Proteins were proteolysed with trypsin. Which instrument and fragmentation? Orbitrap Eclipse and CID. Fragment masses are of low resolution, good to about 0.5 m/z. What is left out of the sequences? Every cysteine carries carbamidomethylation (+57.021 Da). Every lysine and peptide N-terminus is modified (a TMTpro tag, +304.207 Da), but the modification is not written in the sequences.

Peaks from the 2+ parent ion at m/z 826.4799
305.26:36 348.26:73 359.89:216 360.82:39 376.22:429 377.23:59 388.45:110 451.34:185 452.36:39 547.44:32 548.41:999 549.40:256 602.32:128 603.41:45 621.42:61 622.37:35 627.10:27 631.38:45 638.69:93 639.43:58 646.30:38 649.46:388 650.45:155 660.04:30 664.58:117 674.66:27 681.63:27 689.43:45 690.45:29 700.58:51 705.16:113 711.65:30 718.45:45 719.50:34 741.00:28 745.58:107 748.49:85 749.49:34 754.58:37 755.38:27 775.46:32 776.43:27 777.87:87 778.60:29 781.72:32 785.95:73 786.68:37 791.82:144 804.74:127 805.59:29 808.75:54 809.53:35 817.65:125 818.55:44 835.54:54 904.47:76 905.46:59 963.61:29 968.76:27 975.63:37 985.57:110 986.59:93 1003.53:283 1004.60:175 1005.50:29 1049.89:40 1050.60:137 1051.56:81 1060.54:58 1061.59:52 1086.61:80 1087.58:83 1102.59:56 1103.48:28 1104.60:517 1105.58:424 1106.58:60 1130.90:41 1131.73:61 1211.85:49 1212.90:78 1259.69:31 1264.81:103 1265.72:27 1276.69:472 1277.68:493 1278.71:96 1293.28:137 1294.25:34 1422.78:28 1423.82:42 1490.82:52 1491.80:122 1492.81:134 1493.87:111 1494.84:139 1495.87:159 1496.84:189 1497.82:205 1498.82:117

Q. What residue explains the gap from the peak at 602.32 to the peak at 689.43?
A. Here the gap is 87.11, a match for serine (S) with its residue mass of 87.03.

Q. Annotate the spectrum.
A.
- 451.34: y1 +K
- 548.41: y2 +P
- 649.46: y3 +T
- 748.49: y4 +V
- 835.54: y5 +S
- 963.61: y6 +Q
- 1050.60: y7 +S
- 1276.69: y9 +PE
- 376.22: b1 +A
- 602.32: b3 +PE
- 689.43: b4 +S
- 904.47: b6 +QS
- 1003.53: b7 +V
- 1104.60: b8 +T
- 631.38: y3-H2O
- 1259.69: y9-NH3
- 985.57: b7-H2O
- 1086.61: b8-H2O
- 1087.58: b8-NH3
- 348.26: a1
- 817.65: precursor-H2O 2+
- 377.23: b1 isotope
- 452.36: y1 isotope
- 549.40: y2 isotope
- 603.41: b3 isotope
- 650.45: y3 isotope
- 749.49: y4 isotope
- 1004.60: b7 isotope
- 1051.56: y7 isotope
- 1105.58: b8 isotope

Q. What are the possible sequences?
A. APESQSVTPK
Certainty: 99%

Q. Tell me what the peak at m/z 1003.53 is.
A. That's b7 at m/z 1003.53, in other words the first 7 residues (APESQSV), charge 1+.

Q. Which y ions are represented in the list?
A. y1, y2, y3, y4, y5, y6, y7 and y9.